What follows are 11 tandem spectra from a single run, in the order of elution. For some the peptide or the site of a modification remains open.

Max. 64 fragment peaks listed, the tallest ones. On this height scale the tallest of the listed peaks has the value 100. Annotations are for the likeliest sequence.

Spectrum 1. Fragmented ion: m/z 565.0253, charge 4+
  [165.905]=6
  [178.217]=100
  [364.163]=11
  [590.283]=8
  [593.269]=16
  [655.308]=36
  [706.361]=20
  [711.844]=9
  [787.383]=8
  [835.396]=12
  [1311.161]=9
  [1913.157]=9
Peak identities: y3 at 364.163, y6 at 593.269, b11^2+ at 655.308, y7 at 706.361, b12^2+ at 711.844, y8 at 835.396
Ranked matches:
- K(gg)TGVHHYSGNNIELGTAC(cam)GK | probable, 90%

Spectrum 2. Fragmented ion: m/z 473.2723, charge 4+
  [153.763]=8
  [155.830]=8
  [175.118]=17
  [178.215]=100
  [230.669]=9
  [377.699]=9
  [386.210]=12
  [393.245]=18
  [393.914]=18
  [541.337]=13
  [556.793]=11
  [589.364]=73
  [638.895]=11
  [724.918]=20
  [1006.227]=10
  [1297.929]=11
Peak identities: y1 at 175.118, y9^3+ at 393.245, y9^2+ at 589.364, y10^2+ at 638.895, y12^2+ at 724.918
Ranked matches:
- AAGK(gg)GDVPTK(gg)RPPVLR | possible, 40%

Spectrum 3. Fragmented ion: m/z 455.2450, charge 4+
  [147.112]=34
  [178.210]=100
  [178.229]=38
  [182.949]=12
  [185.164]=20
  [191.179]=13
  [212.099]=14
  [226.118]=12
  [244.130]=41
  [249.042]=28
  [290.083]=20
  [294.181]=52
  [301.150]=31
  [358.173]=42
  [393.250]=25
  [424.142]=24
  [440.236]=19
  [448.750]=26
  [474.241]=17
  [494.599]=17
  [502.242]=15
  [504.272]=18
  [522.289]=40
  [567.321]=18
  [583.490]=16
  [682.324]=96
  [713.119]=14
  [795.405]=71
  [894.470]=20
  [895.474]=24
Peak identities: y1 at 147.112, y2 at 294.181, b2 at 358.173, y3 at 393.250, y4 at 522.289, PNK(gg)L internal at 567.321, y5 at 682.324, y6 at 795.405, y7 at 894.470
Ranked matches:
- K(gg)DPNK(gg)LVLC(cam)EVFK | probable, 90%

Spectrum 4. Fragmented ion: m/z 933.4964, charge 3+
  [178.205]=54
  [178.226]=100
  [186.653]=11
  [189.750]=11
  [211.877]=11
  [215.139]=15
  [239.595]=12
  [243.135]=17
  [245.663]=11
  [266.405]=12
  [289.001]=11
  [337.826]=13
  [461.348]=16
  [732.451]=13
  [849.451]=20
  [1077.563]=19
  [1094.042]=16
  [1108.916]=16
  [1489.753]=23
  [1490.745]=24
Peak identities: a2 at 215.139, b2 at 243.135, y9 at 849.451, y11 at 1077.563, y15 at 1489.753, y15 isotope at 1490.745
Ranked matches:
- EILAGKPAAQK(gg)SPSDLLDASAVSATSR via the M+1 peak | possible, 40%
- EILAGK(gg)PAAQKSPSDLLDASAVSATSR via the M+1 peak | unlikely, 20%

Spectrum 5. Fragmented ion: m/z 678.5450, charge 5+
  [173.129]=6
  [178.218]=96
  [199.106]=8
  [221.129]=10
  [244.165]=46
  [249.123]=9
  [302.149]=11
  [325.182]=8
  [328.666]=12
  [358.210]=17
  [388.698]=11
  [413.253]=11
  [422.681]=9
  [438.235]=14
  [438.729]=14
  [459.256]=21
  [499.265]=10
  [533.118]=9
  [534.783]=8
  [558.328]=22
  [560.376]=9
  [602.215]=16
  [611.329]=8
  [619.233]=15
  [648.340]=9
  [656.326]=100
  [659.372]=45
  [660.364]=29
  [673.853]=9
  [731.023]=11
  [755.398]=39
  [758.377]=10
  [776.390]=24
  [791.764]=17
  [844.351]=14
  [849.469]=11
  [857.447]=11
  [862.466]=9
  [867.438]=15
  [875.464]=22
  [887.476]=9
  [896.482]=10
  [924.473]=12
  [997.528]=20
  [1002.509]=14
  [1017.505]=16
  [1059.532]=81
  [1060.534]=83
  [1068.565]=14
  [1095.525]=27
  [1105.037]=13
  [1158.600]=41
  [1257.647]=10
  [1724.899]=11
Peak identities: a2 at 199.106, y2 at 244.165, y6^2+ at 328.666, AK(gg)V internal at 413.253, b6^2+ at 422.681, y8^2+ at 499.265, y9^2+ at 534.783, b5 at 602.215, y6 at 656.326, y7 at 755.398, b6 at 844.351, y8 at 997.528, y18-H2O^2+ at 1002.509, b17^2+ at 1017.505, y19-NH3^2+ at 1059.532, y9 at 1068.565, b19-H2O^2+ at 1095.525
Ranked matches:
- PEEMDK(gg)PLISLHLVDSDSSLAK(gg)VPDEAPK | possible, 40%

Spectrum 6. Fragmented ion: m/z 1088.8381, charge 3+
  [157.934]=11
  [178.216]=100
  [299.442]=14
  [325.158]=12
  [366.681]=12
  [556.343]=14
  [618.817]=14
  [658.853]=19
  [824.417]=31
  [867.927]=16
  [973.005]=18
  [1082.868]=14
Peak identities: K(gg)LVT internal at 556.343, y11^2+ at 658.853, y14^2+ at 824.417, y15^2+ at 867.927, y17^2+ at 973.005
Ranked matches:
- YAYFN(deam)GC(cam)SSPTAPLSPM(ox)SPPGYK(gg)LVTGDR | possible, 60%

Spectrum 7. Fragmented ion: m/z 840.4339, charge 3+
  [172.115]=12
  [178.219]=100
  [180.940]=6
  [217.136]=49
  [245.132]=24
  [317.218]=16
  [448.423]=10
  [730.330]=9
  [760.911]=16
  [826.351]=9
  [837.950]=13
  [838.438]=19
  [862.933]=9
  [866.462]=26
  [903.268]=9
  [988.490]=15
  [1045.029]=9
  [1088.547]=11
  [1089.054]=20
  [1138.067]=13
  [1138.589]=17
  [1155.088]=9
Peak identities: a2 at 217.136, b2 at 245.132, y3 at 317.218, y12^2+ at 760.911, y14^2+ at 837.950, y15^2+ at 866.462, y17^2+ at 988.490, y18^2+ at 1045.029, y19^2+ at 1088.547, y19^2+ isotope at 1089.054, y20^2+ at 1138.067
Ranked matches:
- MLVSLDEGPGPPIK(gg)YQYAELGK | likely, 80%
- MLVSLDEGPGPPIKYQYAELGK(gg) | unlikely, 10%

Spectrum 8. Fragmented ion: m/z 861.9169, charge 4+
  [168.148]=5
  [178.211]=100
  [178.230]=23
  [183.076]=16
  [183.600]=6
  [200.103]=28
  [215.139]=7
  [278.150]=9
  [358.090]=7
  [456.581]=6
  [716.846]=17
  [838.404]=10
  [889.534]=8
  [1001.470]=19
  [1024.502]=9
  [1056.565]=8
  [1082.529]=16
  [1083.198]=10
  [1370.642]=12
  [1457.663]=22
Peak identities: b2-NH3 at 183.076, b2 at 200.103, y2 at 278.150, y24^3+ at 1001.470, y7 at 1024.502, y10 at 1370.642, y11 at 1457.663
Ranked matches:
- AQLEPLQQHLQDSQQEISSMQMK(gg)LMEMK via the M+1 peak | possible, 60%

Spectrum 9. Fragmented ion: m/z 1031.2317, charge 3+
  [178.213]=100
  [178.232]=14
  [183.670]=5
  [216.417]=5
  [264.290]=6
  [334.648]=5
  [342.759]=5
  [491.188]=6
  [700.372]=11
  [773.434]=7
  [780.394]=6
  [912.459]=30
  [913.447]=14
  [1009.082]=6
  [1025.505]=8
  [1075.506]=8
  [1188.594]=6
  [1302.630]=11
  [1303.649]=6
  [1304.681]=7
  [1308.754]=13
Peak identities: -
Ranked matches: unknown

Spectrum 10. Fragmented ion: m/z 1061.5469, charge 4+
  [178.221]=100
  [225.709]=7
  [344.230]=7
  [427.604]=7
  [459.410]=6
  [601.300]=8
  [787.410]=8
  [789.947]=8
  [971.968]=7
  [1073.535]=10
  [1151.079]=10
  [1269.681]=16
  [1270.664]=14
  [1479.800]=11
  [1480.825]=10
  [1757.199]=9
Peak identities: b11^2+ at 601.300, b7 at 787.410, b10 at 1073.535, y11 at 1269.681, y13 at 1479.800
Ranked matches:
- RLETEASTGQQLNSLNLSSPFDLNFPLPGEK(gg)GPAC(cam)LVK via the M+1 peak | possible, 55%

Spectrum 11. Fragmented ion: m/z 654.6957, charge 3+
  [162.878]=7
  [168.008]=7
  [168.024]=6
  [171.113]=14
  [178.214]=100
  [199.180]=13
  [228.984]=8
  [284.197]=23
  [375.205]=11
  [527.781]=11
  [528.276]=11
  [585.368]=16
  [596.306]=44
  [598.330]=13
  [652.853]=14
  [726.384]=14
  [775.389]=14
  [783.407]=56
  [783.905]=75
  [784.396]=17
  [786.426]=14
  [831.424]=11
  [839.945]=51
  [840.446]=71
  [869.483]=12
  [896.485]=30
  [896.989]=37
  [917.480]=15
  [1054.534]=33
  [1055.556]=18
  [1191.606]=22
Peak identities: b2 at 171.113, b3 at 284.197, INF internal at 375.205, y8^2+ at 527.781, y5 at 585.368, y9^2+ at 596.306, y10^2+ at 652.853, y11^2+ at 726.384, y12^2+ at 783.407, y12^2+ isotope at 783.905, y6-NH3 at 786.426, y13-NH3^2+ at 831.424, y13^2+ at 839.945, y13^2+ isotope at 840.446, y14^2+ at 896.485, y14^2+ isotope at 896.989, y7 at 917.480, y8 at 1054.534, y9 at 1191.606
Ranked matches:
- GLLINFIHHNW(diox)PSLLR | probable, 90%

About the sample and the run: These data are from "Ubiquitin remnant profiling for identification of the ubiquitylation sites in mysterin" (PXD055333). The biological source of the sample is Homo sapiens. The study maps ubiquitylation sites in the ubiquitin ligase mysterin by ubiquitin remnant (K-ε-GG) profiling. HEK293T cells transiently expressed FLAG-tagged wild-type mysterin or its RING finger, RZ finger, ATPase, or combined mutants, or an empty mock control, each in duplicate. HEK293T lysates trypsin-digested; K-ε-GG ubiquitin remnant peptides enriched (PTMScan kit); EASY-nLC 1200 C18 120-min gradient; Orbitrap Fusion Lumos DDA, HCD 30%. Experimental condition: strain: HEK293T; material: cells; extract: K-ε-GG ubiquitin remnant peptide enrichment. Proteins were subjected to digestion with trypsin. The mass spectrometer used was Orbitrap Fusion Lumos, with HCD as the fragmentation method.